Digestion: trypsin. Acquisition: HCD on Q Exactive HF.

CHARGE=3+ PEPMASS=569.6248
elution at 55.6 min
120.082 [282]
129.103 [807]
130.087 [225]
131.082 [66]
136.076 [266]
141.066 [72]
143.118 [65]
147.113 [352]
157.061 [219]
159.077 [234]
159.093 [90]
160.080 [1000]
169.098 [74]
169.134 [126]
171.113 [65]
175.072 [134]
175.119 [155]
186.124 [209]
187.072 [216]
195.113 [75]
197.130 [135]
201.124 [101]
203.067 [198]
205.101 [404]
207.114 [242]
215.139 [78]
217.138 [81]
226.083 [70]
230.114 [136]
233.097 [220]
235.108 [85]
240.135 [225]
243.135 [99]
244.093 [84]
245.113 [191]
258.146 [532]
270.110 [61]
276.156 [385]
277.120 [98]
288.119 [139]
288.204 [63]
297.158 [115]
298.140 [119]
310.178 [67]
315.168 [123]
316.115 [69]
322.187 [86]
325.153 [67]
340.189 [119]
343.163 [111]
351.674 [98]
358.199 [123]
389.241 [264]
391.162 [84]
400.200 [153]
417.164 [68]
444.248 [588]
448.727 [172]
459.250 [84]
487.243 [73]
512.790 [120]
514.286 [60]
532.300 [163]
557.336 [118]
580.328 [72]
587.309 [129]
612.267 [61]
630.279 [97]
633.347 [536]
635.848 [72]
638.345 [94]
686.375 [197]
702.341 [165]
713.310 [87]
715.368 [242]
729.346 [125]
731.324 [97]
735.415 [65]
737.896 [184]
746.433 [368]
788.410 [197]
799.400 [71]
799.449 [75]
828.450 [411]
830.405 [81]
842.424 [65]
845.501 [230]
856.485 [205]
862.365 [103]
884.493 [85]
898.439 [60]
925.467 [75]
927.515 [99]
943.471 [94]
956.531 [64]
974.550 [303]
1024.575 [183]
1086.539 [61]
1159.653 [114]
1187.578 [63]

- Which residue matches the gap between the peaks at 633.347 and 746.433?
  They sit 113.086 apart, and that matches leucine or isoleucine (L/I) (residue mass 113.084).

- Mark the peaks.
  147.113 [y1 +K] | 276.156 [y2 +E] | 389.241 [y3 +I] | 532.300 [y4 +E(+14.02)] | 633.347 [y5 +T] | 746.433 [y6 +I] | 845.501 [y7 +V] | 974.550 [y8 +E] | 1159.653 [y10 +GK] | 788.410 [y14++] | 233.097 [b2 +MT] | 862.365 [b8] | 129.103 [y1-H2O] | 130.087 [y1-NH3] | 258.146 [y2-H2O] | 514.286 [y4-H2O] | 956.531 [y8-H2O] | 635.848 [y11-H2O++] | 205.101 [a2] | 270.110 [int TGE-H2O] | 288.119 [int TGE] | 297.158 [int EGK-H2O] | 315.168 [int EGK] | 316.115 [int GEE] | 340.189 [int ITE(+14.02)-H2O] | 358.199 [int ITE(+14.02)] | 417.164 [int TGEE] | 487.243 [int TE(+14.02)IE]

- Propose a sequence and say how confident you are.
  MTGEEGKEVITE(+14.02)IEK [0.90]

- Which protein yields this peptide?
  Telomere-associated protein RIF1 (RIF1, Q5UIP0), residues 37 to 51.